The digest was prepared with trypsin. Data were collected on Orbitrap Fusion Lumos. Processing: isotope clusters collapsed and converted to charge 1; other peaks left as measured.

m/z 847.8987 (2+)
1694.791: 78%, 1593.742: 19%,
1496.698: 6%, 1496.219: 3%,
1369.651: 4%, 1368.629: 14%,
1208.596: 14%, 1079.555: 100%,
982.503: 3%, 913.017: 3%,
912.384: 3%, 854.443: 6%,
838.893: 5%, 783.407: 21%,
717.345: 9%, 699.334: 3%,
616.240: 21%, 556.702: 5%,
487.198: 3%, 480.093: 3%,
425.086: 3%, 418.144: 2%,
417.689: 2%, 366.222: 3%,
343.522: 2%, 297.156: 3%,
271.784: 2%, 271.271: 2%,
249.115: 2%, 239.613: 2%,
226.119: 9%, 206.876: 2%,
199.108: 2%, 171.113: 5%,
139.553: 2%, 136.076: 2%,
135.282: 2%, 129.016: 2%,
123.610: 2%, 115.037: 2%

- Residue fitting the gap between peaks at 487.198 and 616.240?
  Taking the difference yields 129.042, in agreement with glutamate (E), residue mass 129.043.

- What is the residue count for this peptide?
  It contains 14 residues.

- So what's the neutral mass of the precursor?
  (m/z − 1.00728) × 2 = 1693.783 Da.

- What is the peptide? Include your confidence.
  TPQC(+57.02)EPQAPEMLQR(+10.01) - near certain

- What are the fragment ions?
  y9 1079.56; prec 1694.79; y6 783.41; b5 616.24; y13 1593.74; y10 1208.60; y11 1368.63; int(PQ) 226.12; y7 854.44; y12 1496.70; prec-H2O^2 838.89; a2 171.11; b4 487.20; b8 912.38; y8 982.50; int(PQA) 297.16; b2 199.11

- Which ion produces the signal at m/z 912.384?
  Ion b8 is the peak at m/z 912.384: the first 8 residues (TPQCEPQA), charge 1+.

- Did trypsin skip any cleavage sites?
  None were missed.